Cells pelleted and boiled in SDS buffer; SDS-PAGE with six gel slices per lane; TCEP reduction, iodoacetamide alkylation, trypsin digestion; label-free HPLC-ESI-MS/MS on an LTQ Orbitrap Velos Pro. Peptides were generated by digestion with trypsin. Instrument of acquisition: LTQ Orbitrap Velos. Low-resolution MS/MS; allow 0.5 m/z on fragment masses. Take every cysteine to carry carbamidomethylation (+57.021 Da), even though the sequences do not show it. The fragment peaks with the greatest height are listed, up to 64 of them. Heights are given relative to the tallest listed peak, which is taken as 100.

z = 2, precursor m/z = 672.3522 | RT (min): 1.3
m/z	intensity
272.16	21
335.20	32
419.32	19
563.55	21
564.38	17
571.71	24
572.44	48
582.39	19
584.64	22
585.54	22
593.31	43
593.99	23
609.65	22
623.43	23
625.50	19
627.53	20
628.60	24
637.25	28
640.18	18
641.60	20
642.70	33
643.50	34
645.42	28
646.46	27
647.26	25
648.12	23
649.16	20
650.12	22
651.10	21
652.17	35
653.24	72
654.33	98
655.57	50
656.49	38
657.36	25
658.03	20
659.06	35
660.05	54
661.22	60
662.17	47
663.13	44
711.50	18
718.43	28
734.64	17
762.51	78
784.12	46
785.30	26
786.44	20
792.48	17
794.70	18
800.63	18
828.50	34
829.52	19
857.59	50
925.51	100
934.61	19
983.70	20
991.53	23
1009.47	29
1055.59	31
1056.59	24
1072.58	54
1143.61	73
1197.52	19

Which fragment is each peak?
925.51 [y8], 762.51 [y7], 1143.61 [y10], 661.22 [y6], 1072.58 [y9], 572.44 [y10++], 335.20 [y3], 1009.47 [b9], 991.53 [b9-H2O], 272.16 [b3], 419.32 [b4], 1197.52 [b11], 582.39 [b5]

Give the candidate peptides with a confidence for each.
{"SIAFYTNVLGMK": "99%"}

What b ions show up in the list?
b3, b4, b5, b9 and b11.

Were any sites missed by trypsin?
Missed cleavages: none.

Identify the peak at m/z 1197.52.
m/z 1197.52 is identified as b11, representing the first 11 residues (SIAFYTNVLGM), charge 1+.

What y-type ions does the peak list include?
y3, y6, y7, y8, y9 and y10.